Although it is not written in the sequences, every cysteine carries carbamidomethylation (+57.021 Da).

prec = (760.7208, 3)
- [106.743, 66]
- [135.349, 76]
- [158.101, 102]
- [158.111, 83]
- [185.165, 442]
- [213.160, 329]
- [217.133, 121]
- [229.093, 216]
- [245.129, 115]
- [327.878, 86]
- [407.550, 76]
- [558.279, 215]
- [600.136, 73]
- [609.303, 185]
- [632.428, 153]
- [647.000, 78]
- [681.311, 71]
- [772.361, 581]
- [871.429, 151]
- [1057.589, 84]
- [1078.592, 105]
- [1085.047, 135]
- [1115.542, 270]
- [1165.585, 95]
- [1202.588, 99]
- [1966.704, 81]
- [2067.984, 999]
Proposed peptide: IVLAGDHMQLSPFVYSEFAR - high
Formula: C105H158N26O29S; Monoisotopic mass: 2279.1409 Da; Intensity explained: 73%; Backbone bonds with an ion: 6 of 19; Source protein: Probable helicase with zinc finger domain (HELZ, P42694); Location: 817-836; Observed mass: 2279.141 Da; Order not fixed by the main ion series: I1-V2, L3-L10, P12-F13, S16-R20
Peak assignments:
mz,ion
185.165,a2
213.160,b2
217.133,int. PF-CO
245.129,int. PF
558.279,y9^2+
609.303,y5
772.361,y6
871.429,y7
1078.592,b10
1115.542,y9
1165.585,b11
1202.588,y10
2067.984,y18

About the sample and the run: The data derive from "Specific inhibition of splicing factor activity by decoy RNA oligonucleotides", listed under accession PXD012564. Species: Homo sapiens. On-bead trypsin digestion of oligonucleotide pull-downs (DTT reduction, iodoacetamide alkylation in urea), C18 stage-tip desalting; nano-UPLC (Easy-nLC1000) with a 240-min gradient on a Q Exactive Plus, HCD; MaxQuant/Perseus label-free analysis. Sample details: strain: HEK293; material: nuclear extract; extract: biotinylated RNA oligonucleotide pull-down. Protease: trypsin. Where isotope peaks gave a fragment's charge, it was converted to its singly charged m/z.